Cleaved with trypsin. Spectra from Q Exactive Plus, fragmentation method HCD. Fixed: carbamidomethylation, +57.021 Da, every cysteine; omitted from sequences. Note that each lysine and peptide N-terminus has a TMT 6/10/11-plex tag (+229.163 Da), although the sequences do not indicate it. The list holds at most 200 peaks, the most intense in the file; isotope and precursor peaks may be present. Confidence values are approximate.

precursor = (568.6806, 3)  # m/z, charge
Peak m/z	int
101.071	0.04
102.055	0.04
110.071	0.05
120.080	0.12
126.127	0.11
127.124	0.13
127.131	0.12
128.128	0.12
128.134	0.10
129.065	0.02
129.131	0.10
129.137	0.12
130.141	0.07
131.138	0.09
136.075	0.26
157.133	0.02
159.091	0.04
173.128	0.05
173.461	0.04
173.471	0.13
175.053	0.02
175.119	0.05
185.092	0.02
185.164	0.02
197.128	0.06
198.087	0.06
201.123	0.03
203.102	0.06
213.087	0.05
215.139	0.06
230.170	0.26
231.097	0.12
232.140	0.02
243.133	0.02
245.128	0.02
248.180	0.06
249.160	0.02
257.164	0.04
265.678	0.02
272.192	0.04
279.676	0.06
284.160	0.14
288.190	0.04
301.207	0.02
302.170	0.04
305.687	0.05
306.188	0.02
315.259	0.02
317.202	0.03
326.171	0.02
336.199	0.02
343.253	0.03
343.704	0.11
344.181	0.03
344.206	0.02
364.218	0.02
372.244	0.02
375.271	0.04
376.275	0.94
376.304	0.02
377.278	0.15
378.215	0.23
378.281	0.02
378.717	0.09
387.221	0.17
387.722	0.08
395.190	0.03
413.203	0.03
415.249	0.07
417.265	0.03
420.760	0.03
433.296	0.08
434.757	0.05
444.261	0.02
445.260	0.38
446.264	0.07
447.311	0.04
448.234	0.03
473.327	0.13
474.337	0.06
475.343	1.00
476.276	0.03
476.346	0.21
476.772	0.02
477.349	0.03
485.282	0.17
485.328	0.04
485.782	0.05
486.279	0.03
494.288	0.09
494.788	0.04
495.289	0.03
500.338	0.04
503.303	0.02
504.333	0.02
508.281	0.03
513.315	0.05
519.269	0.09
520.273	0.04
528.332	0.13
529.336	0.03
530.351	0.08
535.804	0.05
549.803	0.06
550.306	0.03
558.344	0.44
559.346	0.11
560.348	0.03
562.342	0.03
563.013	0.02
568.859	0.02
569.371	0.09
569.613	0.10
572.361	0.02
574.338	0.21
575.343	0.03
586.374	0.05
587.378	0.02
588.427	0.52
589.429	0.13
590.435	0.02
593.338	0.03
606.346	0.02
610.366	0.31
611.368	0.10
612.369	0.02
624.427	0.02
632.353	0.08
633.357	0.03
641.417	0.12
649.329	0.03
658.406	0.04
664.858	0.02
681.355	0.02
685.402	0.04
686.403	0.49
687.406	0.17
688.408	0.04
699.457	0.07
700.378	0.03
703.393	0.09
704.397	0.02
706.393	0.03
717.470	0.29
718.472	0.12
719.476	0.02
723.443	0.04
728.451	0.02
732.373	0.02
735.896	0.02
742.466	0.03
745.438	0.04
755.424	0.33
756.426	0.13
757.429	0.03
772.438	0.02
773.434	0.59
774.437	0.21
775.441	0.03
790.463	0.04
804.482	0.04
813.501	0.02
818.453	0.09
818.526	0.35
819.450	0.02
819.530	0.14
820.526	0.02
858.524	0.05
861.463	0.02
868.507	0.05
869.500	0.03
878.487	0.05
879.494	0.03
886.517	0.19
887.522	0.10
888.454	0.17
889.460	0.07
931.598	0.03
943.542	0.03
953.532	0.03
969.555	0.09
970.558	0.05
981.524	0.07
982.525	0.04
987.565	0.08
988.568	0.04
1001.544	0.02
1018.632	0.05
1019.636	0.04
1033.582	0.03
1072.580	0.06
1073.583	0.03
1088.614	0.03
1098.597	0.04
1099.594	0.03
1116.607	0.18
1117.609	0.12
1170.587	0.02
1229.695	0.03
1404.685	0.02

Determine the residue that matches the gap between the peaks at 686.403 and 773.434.
The gap is 87.031, which matches serine (S), residue mass 87.032.

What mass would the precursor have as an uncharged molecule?
Applying (m/z − 1.00728) × 3 yields 1703.020 Da.

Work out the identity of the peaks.
376.275 y1+ +K, 475.343 y2+ +V, 588.427 y3+ +L, 717.470 y4+ +E, 931.598 y6+ +LT, 1018.632 y7+ +S, 317.202 b1+ +S, 445.260 b2+ +Q, 558.344 b3+ +I, 686.403 b4+ +Q, 773.434 b5+ +S, 886.517 b6+ +L, 987.565 b7+ +T, 1116.607 b8+ +E, 1229.695 b9+ +L, 699.457 y4-H2O+, 755.424 b5-H2O+, 868.507 b6-H2O+, 969.555 b7-H2O+, 1098.597 b8-H2O+, 417.265 a2+, 530.351 a3+, 658.406 a4+, 745.438 a5+, 858.524 a6+, 1088.614 a8+, 173.128 internal SL-CO, 197.128 internal LT-H2O, 201.123 internal SL, 203.102 internal TE-CO, 213.087 internal TE-H2O, 215.139 internal LT, 231.097 internal TE, 243.133 internal EL, 284.160 internal SLT-H2O, 302.170 internal SLT, 326.171 internal LTE-H2O, 344.181 internal LTE, 101.071 imm. Q, 102.055 imm. E, 230.170 cleaved tag, 126.127 reporter ion, 127.124 reporter ion, 127.131 reporter ion, 128.128 reporter ion, 128.134 reporter ion, 129.131 reporter ion, 129.137 reporter ion, 130.141 reporter ion, 131.138 reporter ion, 377.278 y1+ isotope, 378.281 y1+ 2nd isotope, 446.264 b2+ isotope, 476.346 y2+ isotope, 477.349 y2+ 2nd isotope, 559.346 b3+ isotope, 560.348 b3+ 2nd isotope, 589.429 y3+ isotope, 590.435 y3+ 2nd isotope, 687.406 b4+ isotope, 688.408 b4+ 2nd isotope, 718.472 y4+ isotope, 719.476 y4+ 2nd isotope, 756.426 b5-H2O+ isotope, 757.429 b5-H2O+ 2nd isotope, 774.437 b5+ isotope, 775.441 b5+ 2nd isotope, 887.522 b6+ isotope, 970.558 b7-H2O+ isotope, 988.568 b7+ isotope, 1019.636 y7+ isotope, 1099.594 b8-H2O+ isotope, 1117.609 b8+ isotope

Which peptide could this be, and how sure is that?
SQIQSLTELVK
How sure: firm